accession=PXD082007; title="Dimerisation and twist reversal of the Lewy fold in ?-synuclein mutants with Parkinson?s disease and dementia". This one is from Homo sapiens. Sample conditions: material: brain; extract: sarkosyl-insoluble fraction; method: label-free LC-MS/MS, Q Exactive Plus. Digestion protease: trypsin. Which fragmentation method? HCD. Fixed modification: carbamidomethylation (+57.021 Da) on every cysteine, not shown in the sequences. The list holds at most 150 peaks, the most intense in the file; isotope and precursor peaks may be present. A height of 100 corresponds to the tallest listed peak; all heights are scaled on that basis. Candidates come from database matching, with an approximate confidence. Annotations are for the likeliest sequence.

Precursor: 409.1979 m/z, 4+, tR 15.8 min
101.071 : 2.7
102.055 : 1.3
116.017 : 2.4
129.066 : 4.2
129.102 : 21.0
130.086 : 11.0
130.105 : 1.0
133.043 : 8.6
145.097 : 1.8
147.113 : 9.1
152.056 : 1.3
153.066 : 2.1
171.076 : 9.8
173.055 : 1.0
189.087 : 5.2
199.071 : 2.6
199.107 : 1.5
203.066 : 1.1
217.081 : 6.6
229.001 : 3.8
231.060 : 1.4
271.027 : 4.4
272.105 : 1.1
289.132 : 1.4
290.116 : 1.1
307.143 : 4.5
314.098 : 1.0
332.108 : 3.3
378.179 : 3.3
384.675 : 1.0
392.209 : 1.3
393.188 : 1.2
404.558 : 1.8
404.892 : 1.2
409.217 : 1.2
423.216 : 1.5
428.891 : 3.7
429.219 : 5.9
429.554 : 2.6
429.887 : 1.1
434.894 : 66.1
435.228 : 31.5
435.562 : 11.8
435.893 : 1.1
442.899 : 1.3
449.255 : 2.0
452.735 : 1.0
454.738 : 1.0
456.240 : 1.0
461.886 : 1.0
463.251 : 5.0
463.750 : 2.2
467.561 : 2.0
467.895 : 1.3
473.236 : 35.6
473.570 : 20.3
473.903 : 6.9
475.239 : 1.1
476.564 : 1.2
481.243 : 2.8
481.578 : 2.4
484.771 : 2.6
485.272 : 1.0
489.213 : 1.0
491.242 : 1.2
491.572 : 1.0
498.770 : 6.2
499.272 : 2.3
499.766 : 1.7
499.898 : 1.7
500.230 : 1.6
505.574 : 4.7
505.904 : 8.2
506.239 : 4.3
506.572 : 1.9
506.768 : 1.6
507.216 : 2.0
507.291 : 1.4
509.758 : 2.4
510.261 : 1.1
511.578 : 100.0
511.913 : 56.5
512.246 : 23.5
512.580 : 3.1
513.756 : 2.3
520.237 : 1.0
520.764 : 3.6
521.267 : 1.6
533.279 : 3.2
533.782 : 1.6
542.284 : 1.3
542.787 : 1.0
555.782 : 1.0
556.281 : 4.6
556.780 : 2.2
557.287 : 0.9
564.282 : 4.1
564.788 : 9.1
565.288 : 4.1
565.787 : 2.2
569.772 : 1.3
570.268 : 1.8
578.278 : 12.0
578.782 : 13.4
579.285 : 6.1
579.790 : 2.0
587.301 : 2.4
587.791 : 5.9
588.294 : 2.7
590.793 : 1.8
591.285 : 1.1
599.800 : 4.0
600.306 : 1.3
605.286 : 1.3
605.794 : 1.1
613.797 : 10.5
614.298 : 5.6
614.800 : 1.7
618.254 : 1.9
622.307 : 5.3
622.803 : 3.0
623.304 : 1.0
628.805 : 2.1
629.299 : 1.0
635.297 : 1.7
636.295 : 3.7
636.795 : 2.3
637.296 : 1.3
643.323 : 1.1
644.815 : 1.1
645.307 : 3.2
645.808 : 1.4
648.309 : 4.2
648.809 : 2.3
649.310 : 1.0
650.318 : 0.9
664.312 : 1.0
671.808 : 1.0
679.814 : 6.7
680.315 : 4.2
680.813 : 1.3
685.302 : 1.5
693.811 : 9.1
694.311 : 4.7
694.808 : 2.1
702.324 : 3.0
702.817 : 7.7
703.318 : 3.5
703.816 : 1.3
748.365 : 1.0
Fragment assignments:
147.113	y1
307.143	y2
378.179	y3
748.365	y6
452.735	y7^2
509.758	y8^2
392.209	y9^3
434.894	y10^3
473.236	y11^3
511.578	y12^3
217.081	b2
332.108	b3
564.282	b9^2
628.805	b10^2
129.102	y1-H2O
130.086	y1-NH3
289.132	y2-H2O
290.116	y2-NH3
489.213	y4-H2O
618.254	y5-NH3
643.323	y10-NH3^2
199.071	b2-H2O
314.098	b3-H2O
491.242	b8-H2O^2
189.087	a2
203.066	internal DD-CO
231.060	internal DD
101.071	imm Q
102.055	imm E
133.043	imm C(cam)
130.105	y1-H2O 13C
435.228	y10^3 13C
435.562	y10^3 13C2
435.893	y10^3 13C3
473.570	y11^3 13C
473.903	y11^3 13C2
510.261	y8^2 13C
511.913	y12^3 13C
512.246	y12^3 13C2
512.580	y12^3 13C3
Possible peptides:
1. TDDQRNRLQEACK - almost certain
Molecular formula: C63H108N24O25S | Calculated monoisotopic mass: 1632.7638 Da | Precursor error: -0.8 ppm | Explained intensity: 59% | Backbone bonds with an ion: 11 of 12 | From protein: cAMP-dependent protein kinase type II-beta regulatory subunit (PRKAR2B, P31323) | Observed mass: 1632.762 Da